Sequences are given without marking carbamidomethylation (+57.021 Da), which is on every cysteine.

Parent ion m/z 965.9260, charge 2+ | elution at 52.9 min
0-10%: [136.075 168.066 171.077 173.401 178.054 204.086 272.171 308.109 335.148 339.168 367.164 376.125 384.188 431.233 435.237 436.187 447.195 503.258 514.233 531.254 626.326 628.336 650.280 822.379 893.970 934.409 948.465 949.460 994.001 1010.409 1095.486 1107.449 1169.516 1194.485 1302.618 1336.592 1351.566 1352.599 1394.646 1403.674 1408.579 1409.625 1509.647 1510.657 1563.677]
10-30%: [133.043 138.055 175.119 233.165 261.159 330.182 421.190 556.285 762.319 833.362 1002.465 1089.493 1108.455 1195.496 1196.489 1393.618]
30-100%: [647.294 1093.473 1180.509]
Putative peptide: not identified

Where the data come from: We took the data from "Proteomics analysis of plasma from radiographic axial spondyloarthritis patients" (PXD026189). The material is from Homo sapiens. Sample details: material: depleted plasma; time: baseline; treatment: none (pre-treatment); clinical group: axial spondyloarthritis, non-responder. The protease used was trypsin. MS used: Q Exactive HF.